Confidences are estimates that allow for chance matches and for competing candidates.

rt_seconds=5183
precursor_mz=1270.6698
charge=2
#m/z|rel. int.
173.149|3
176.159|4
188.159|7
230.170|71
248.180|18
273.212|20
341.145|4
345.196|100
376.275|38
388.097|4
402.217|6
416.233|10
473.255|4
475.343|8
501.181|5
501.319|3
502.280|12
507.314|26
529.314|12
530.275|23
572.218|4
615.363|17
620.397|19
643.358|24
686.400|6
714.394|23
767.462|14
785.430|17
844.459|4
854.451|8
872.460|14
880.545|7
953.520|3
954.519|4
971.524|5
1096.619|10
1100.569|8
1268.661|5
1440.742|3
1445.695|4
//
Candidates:
* [TMT6plex]-N[Deamidated]GQLAASVETAGDSELFLMK[TMT6plex]	0.99
Mods: a TMT 6/10/11-plex tag on the N-terminus, deamidation on N1 and a TMT 6/10/11-plex tag on K20
Precursor error: +0.2 ppm
Intensity explained: 80%
Bonds covered: 16 of 19
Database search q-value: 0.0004
Precursor neutral mass: 2539.325 Da
Identified fragments: 345.196 (b1), 230.170 (whole tag), 376.275 (y1), 507.314 (y2), 643.358 (b4), 714.394 (b5), 530.275 (b3), 620.397 (y3), 785.430 (b6), 615.363 (a4), 872.460 (b7), 767.462 (y4), 502.280 (a3), 1096.619 (y7), 1100.569 (b9), 854.451 (b7-18), 880.545 (y5), 402.217 (b2), 686.400 (a5), 971.524 (b8), 1268.661 (y9), 954.519 (b8-18 13C), 1440.742 (y11), 953.520 (b8-18)

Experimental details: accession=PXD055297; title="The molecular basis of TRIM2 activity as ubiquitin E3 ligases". Species listed for the study: Homo sapiens and Mus musculus. Recorded for this sample: method: TMT isobaric labelling, high pH reversed-phase fractionation, nanoLC-MS/MS DDA; fraction: fraction 11. For digestion, trypsin was used. The fragments were produced by HCD.